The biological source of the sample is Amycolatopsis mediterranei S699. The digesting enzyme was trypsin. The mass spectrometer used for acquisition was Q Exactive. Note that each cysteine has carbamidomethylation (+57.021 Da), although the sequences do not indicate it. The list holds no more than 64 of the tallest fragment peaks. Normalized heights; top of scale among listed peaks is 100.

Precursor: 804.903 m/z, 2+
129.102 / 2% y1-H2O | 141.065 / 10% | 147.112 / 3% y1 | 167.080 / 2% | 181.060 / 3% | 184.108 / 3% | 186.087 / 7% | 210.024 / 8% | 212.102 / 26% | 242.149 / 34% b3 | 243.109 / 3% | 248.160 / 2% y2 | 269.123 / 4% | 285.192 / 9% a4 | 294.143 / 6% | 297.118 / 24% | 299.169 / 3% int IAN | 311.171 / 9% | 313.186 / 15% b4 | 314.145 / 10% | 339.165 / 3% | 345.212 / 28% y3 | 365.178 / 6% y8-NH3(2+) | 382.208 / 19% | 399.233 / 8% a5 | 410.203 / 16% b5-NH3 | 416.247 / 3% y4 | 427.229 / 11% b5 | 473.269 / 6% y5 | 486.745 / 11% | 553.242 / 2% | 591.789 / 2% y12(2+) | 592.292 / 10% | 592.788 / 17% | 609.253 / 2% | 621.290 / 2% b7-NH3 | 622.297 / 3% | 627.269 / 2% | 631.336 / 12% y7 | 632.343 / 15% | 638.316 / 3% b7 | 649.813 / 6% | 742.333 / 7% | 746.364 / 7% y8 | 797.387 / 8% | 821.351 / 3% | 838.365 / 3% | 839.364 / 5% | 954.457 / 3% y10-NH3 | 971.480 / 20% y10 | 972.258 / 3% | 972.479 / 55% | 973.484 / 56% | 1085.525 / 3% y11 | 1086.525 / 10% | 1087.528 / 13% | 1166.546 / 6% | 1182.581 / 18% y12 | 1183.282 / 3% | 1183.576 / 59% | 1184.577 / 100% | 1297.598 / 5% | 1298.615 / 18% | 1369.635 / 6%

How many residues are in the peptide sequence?
It has 17 residues.

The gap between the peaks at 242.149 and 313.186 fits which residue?
It works out to 71.037, which fits alanine (A) (residue mass 71.037).

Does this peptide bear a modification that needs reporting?
No, none.

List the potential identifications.
AGIANPNPQDGTGAPTK [secure]

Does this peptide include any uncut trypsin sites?
Zero.

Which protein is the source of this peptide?
Peptidyl-prolyl cis-trans isomerase B (Cyclophilin B) (RAM_26915, A0A9R0UAP2), residues 265 to 281.

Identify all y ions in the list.
y1, y2, y3, y4, y5, y7, y8, y10, y11 and y12.